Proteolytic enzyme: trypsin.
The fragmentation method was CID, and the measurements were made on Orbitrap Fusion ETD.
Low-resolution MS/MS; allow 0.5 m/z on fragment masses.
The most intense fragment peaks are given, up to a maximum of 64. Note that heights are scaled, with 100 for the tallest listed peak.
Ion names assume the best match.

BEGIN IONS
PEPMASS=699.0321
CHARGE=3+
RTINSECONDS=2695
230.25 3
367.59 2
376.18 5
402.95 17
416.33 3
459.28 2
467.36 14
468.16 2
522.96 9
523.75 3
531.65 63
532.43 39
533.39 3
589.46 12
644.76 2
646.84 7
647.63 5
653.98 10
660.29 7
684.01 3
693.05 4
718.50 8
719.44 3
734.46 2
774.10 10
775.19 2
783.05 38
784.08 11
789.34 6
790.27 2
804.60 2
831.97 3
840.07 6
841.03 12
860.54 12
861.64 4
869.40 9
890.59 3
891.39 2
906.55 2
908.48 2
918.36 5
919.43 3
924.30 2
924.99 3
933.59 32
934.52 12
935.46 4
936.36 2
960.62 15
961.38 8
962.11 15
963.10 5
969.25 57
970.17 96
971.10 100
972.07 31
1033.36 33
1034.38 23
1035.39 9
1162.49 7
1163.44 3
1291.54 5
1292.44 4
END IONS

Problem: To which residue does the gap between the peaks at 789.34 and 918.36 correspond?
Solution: The gap is 129.02, which matches glutamate (E), residue mass 129.04.

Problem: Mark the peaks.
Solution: 376.18: y1 +K(+229.16) | 804.60: y3 +AK(+229.16) | 402.95: y3++ | 933.59: y4 +E | 467.36: y4++ | 531.65: y5++ +E | 589.46: y6++ +D | 653.98: y7++ +E | 718.50: y8++ +E | 783.05: y9++ +E | 416.33: b1 +(+229.16)-W | 660.29: b3 +DE | 789.34: b4 +E | 918.36: b5 +E | 1033.36: b6 +D | 1162.49: b7 +E | 1291.54: b8 +E | 860.54: b10++ +AK(+229.16) | 522.96: y5-H2O++ | 774.10: y9-H2O++ | 790.27: b4 isotope | 919.43: b5 isotope | 934.52: y4 isotope | 1034.38: b6 isotope | 1163.44: b7 isotope | 1292.44: b8 isotope

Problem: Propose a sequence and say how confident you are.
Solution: (+229.16)-WDEEEDEEAK(+229.16)K(+229.16) (almost certain)

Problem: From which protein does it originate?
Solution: Filamin-A (FLNA, P21333), residues 155 to 165.